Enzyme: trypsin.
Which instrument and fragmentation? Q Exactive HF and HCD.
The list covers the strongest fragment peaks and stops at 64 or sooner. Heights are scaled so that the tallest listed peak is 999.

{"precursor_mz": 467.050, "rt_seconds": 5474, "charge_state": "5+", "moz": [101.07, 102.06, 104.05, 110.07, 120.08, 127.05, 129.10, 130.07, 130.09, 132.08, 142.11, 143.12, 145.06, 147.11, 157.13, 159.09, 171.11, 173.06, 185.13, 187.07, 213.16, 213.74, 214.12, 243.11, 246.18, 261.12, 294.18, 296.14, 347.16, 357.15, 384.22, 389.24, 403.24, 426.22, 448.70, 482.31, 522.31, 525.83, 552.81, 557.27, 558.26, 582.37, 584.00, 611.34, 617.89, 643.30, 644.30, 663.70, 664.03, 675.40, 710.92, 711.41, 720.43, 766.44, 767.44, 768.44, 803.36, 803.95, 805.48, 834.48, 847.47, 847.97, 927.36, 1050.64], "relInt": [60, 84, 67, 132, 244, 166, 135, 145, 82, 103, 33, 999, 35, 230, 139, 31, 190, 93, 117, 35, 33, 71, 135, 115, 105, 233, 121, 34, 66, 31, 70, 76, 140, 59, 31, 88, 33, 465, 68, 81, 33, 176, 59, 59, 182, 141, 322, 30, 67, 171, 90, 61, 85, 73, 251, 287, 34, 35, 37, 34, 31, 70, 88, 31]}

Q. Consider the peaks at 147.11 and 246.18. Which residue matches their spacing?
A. The gap amounts to 99.07; the matching residue is valine (V) at residue mass 99.07.

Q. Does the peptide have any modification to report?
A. No.

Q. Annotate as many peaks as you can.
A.
147.11: y1 +K
246.18: y2 +V
482.31: y8++
1050.64: y9 +S
525.83: y9++
582.37: y10++ +L
617.89: y11++ +A
675.40: y12++ +D
710.92: y13++ +A
847.47: y15++ +SW
171.11: b2 +GL
129.10: y1-H2O
130.09: y1-NH3
143.12: a2
145.06: int GD-CO
157.13: int AL-CO
173.06: int GD
185.13: int AL
187.07: int AD
296.14: int TGH
110.07: imm(H)
159.09: imm(W)

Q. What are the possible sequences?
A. GLGDTGHSWADALSTIRLPHVK, 99%